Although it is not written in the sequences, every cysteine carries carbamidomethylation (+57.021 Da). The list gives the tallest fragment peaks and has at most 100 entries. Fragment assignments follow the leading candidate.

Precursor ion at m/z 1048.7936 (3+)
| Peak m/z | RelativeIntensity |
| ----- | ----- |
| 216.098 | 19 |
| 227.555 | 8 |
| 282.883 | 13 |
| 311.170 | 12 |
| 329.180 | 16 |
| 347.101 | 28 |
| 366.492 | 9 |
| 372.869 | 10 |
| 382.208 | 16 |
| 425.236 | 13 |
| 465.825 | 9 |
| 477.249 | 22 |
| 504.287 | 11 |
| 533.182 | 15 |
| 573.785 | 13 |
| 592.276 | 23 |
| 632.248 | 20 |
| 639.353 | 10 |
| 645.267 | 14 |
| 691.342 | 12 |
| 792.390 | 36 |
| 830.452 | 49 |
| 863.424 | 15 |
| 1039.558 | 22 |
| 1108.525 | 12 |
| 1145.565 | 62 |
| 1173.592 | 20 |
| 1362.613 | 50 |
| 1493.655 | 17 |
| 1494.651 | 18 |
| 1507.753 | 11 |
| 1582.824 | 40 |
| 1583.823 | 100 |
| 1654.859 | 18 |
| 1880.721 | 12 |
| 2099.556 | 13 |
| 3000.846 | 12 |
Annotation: [(477.249, "y4"), (592.276, "y5"), (691.342, "y6"), (792.390, "y7"), (863.424, "y8"), (1145.565, "y11"), (1362.613, "y13"), (1493.655, "y14"), (347.101, "b3"), (533.182, "b4"), (632.248, "b5"), (216.098, "int. SGA"), (329.180, "int. SGAI"), (1494.651, "y14 isotope")]
ID: CDAWVINSM(ox)TESGAIMGCPNAATVDGCLK
Confidence: highly likely, 85%
Competing matches: anything else - less likely, 15%
Modifications: oxidation on M9
Elemental formula: C128H206N36O46S5
Calculated mass: 3143.3490 Da
Error: +3.2 ppm
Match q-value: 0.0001
Residues the ladder does not order: C1-A3, I6-I15, G17-C18, P19-A21, G26-K29

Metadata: Biological source: Sparus aurata. Recorded for this sample: material: skin mucus; treatment: hypoxia. Proteins were subjected to digestion with trypsin. These spectra were measured on Q Exactive.